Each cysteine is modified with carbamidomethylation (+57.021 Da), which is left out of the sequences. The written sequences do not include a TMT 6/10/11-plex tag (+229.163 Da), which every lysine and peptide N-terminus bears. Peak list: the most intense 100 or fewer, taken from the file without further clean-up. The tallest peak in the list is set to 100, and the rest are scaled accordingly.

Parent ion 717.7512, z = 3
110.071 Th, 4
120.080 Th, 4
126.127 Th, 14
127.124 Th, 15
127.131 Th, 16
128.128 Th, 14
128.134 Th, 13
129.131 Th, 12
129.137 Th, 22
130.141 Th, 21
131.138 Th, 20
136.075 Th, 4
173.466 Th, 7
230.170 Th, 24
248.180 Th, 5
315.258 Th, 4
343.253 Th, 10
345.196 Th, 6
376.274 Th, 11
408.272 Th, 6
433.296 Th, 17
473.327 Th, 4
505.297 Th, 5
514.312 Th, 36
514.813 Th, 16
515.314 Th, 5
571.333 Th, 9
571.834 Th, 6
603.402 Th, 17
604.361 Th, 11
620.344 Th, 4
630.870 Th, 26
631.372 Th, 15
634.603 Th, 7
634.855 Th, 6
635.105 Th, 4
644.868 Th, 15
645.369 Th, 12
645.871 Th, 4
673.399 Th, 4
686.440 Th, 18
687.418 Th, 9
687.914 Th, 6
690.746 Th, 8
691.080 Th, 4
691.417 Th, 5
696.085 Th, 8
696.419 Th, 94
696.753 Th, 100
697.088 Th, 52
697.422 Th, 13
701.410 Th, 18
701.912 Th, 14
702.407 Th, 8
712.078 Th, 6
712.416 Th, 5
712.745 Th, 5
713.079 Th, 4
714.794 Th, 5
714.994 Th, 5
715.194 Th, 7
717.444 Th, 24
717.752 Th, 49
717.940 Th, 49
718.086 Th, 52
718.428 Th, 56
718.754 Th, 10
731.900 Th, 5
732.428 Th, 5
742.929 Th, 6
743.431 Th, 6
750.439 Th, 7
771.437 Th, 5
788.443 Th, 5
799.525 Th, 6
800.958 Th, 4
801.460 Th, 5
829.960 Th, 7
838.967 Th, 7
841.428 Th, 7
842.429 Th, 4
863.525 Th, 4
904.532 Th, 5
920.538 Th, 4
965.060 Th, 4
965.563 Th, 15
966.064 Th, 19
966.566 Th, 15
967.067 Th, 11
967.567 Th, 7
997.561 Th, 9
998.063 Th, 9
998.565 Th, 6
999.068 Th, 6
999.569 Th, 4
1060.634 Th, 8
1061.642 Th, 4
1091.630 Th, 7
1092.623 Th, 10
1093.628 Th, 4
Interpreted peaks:
precursor-CH4SO³⁺ iso1	696.753
precursor-CH4SO³⁺	696.419
precursor³⁺ iso1	718.086
precursor-CH4SO³⁺ iso2	697.088
precursor³⁺	717.752
b5²⁺	514.312
whole tag	230.170
tag reporter	129.137
tag reporter	130.141
tag reporter	131.138
b8²⁺	701.410
y5-CH4SO	686.440
y4	603.402
y2	433.296
b5²⁺ iso1	514.813
tag reporter	127.131
tag reporter	127.124
b7²⁺	644.868
tag reporter	128.128
b8²⁺ iso1	701.912
tag reporter	126.127
precursor-CH4SO³⁺ iso3	697.422
tag reporter	128.134
tag reporter	129.131
b7²⁺ iso1	645.369
y1	376.274
b6²⁺	571.333
y8-CH4SO	1060.634
b8²⁺ iso2	702.407
y11-NH3²⁺	838.967
y5	750.439
b6²⁺ iso1	571.834
b1	345.196
y6-CH4SO	799.525
precursor-NH3³⁺	712.078
b3²⁺	408.272
precursor-NH3³⁺ iso2	712.745
precursor-NH3³⁺ iso1	712.416
b5²⁺ iso2	515.314
y8-CH4SO iso1	1061.642
y6	863.525
immonium F	120.080
precursor-NH3³⁺ iso3	713.079
b7²⁺ iso2	645.871
ID: DIKPDNFLM(ox)GIGK (confidence 0.99)
Modified residues: oxidation on M9; Elemental formula: C89[13C]12H166N19[15N]3O26S; Monoisotopic mass: 2150.2378 Da; Precursor error: -2.8 ppm; Explained intensity: 61%; Bonds covered: 9 of 12

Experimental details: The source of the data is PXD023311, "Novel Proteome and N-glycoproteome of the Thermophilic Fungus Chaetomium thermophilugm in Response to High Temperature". The specimen is from Thermochaetoides thermophila. The sample: strain: CGMCC 3.17990; material: mycelium; medium: CCM medium; time: 3 days growth; temperature: 30, 50 and 55 °C mixed in one TMT set; fraction: 14. Protein cleavage by trypsin. MS/MS on Q Exactive Plus, fragmentation by HCD.